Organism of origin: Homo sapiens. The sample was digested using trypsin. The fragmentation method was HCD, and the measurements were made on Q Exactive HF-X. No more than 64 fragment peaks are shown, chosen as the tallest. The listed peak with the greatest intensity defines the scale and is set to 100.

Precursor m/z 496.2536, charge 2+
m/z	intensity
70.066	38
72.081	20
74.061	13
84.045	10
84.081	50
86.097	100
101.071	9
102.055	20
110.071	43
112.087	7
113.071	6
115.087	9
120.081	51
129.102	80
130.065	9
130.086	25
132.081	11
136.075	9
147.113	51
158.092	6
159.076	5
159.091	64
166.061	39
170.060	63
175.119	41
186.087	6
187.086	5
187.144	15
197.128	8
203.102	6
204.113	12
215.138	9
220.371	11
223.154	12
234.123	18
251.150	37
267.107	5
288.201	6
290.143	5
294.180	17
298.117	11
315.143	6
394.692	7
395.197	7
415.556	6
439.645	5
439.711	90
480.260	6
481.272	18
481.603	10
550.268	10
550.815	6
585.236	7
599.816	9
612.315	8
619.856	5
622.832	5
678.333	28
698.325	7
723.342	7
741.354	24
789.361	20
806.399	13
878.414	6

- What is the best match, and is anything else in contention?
  #1 IHENGFFK, 99%

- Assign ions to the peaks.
    84.045 imm. E-H2O
  84.081 imm. K-NH3
  86.097 imm. L/I
  102.055 imm. E
  110.071 imm. H
  120.081 imm. F
  129.102 y1-H2O
  130.086 y1-NH3
  147.113 y1
  223.154 a2
  251.150 b2
  294.180 y2
  439.711 y7++
  480.260 y4-H2O
  612.315 y5
  698.325 b6
  723.342 y6-H2O
  741.354 y6
  878.414 y7

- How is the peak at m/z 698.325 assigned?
  For m/z 698.325, the assignment is b6: the first 6 residues (IHENGF), charge 1+.

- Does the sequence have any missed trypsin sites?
  No site was missed.